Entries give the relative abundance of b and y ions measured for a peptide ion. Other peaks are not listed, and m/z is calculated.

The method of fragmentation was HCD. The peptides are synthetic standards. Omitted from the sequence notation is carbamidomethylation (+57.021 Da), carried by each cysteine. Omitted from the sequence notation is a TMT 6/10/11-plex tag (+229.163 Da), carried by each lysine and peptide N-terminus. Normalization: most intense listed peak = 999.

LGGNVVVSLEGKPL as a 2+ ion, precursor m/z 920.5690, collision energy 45
229.155	80	y2
343.254	330	b1
400.276	190	b2
457.297	180	b3
571.340	999	b4
586.413	30	y3
643.434	160	y4
670.409	659	b5
769.477	440	b6
772.477	30	y5
868.545	180	b7
885.561	10	y6
955.577	120	b8
972.593	30	y7
1068.661	20	b9
1197.704	20	b10
1254.725	10	b11

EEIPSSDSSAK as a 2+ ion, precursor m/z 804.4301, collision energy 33
359.213	230	b1
376.276	230	y1
447.313	90	y2
488.255	959	b2
504.264	60	y8^2
534.345	70	y3
560.806	10	y9^2
601.339	919	b3
621.377	450	y4
698.392	30	b4
736.404	50	y5
785.424	40	b5
823.436	70	y6
872.456	20	b6
910.468	70	y7
987.483	230	b7
1007.521	999	y8
1074.515	10	b8
1120.605	110	y9
1161.547	20	b9
1232.584	40	b10
1249.647	70	y10

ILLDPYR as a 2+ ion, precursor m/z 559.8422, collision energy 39
175.119	250	y1
338.182	10	y2
343.254	170	b1
435.235	999	y3
456.338	130	b2
569.422	60	b3
684.449	430	b4
776.430	20	y6

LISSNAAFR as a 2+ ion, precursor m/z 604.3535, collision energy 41
175.119	999	y1
322.187	110	y2
343.254	789	b1
393.224	80	y3
456.338	390	b2
464.262	140	y4
543.370	260	b3
578.305	60	y5
630.402	280	b4
665.337	110	y6
744.445	769	b5
752.369	360	y7
815.482	470	b6
865.453	470	y8
886.520	230	b7

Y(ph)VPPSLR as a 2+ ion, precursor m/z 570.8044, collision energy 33
175.119	999	y1
288.203	190	y2
375.235	60	y3
472.288	100	y4
473.200	300	b1
569.341	529	y5
572.268	949	b2
668.409	140	y6
669.321	130	b3
853.406	230	b5
966.490	90	b6

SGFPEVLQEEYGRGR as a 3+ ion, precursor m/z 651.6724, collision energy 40
175.119	210	y1
223.135	20	y4^2
232.140	100	y2
304.667	180	y5^2
317.202	80	b1
369.188	90	y6^2
374.224	160	b2
388.242	20	y3
433.709	20	y7^2
445.263	50	y4
497.739	40	y8^2
521.292	949	b3
554.281	70	y9^2
603.815	100	y10^2
608.326	90	y5
618.345	30	b4
668.336	20	y11^2
716.863	140	y12^2
737.369	70	y6
747.387	999	b5
790.397	20	y13^2
818.908	40	y14^2
846.456	370	b6
866.411	70	y7
959.540	70	b7
994.470	80	y8
1087.599	20	b8
1107.554	70	y9
1206.623	20	y10
1345.684	20	b10
1432.718	40	y12

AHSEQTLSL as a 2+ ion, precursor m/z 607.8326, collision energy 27
110.071	23	imm H
132.102	35	y1
219.134	151	y2
332.218	46	y3
391.703	290	b5^2
438.266	35	b2
442.227	999	b6^2
498.769	395	b7^2
542.285	639	b8^2
654.341	116	b4
782.399	93	b5
883.447	116	b6
996.531	81	b7

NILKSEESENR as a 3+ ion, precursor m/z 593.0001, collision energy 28
175.119	160	y1
289.162	999	y2
344.213	80	b1
457.297	60	b2
464.323	170	b4^2
505.237	150	y4
507.839	50	b5^2
572.361	260	b6^2
604.309	80	y8^2
634.279	70	y5
636.882	330	b7^2
660.852	70	y9^2
680.398	100	b8^2
717.393	70	y10^2
744.919	859	b9^2
763.322	10	y6
801.941	160	b10^2
850.354	30	y7

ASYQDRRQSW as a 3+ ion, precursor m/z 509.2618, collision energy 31
205.097	150	y1
292.129	100	y2
301.207	60	b1
366.699	999	y5^2
388.239	310	b2
424.212	30	y6^2
475.748	50	b6^2
488.241	100	y7^2
551.303	240	b3
553.799	130	b7^2
569.773	20	y8^2
576.289	70	y4
613.289	90	y9^2
617.828	20	b8^2
661.344	50	b9^2
679.361	50	b4
732.390	40	y5
794.388	569	b5